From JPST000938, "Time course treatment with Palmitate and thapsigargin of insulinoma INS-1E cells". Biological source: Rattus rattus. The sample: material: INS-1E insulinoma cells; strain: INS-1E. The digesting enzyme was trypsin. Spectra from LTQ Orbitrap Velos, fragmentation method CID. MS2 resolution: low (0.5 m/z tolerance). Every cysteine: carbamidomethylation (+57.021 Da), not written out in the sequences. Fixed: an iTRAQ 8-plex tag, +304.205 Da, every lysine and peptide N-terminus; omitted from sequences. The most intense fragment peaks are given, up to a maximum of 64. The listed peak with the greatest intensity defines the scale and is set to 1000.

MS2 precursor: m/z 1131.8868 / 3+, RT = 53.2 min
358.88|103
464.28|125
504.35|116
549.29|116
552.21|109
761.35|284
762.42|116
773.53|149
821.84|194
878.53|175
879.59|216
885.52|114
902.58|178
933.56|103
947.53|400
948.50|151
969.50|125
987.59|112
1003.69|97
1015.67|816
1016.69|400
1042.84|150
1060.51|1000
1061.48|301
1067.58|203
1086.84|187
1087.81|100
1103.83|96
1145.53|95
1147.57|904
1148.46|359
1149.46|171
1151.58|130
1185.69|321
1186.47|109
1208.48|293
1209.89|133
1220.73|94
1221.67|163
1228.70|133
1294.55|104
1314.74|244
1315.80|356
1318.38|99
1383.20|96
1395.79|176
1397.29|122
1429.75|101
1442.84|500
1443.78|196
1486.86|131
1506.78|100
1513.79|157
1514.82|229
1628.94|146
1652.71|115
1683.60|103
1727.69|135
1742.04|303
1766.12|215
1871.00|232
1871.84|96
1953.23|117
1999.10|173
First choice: QQLVELVAEQADLEQTFSPSDPDCVDR - 0.99
Theoretical neutral mass: 3392.6349 Da
Bonds covered: 16 of 26
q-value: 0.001
Protein: Apoptosis inhibitor 5 (Api5, B1WC49)
Fragment ions:
358.88|103 <none>
464.28|125 <none>
504.35|116 <none>
549.29|116 <y4>
552.21|109 <none>
761.35|284 <y6>
762.42|116 <none>
773.53|149 <b4>
821.84|194 <none>
878.53|175 <none>
879.59|216 <none>
885.52|114 <b5-17>
902.58|178 <b5>
933.56|103 <none>
947.53|400 <none>
948.50|151 <none>
969.50|125 <none>
987.59|112 <none>
1003.69|97 <none>
1015.67|816 <b6>
1016.69|400 <b6 13C>
1042.84|150 <none>
1060.51|1000 <y9>
1061.48|301 <y9 13C>
1067.58|203 <none>
1086.84|187 <none>
1087.81|100 <none>
1103.83|96 <none>
1145.53|95 <none>
1147.57|904 <y10>
1148.46|359 <y10 13C>
1149.46|171 <none>
1151.58|130 <none>
1185.69|321 <b8>
1186.47|109 <none>
1208.48|293 <none>
1209.89|133 <none>
1220.73|94 <none>
1221.67|163 <none>
1228.70|133 <none>
1294.55|104 <y11>
1314.74|244 <b9>
1315.80|356 <none>
1318.38|99 <none>
1383.20|96 <none>
1395.79|176 <none>
1397.29|122 <none>
1429.75|101 <none>
1442.84|500 <b10>
1443.78|196 <b10 13C>
1486.86|131 <none>
1506.78|100 <none>
1513.79|157 <b11>
1514.82|229 <none>
1628.94|146 <b12>
1652.71|115 <y14>
1683.60|103 <none>
1727.69|135 <none>
1742.04|303 <b13>
1766.12|215 <none>
1871.00|232 <b14>
1871.84|96 <b14 13C>
1953.23|117 <none>
1999.10|173 <b15>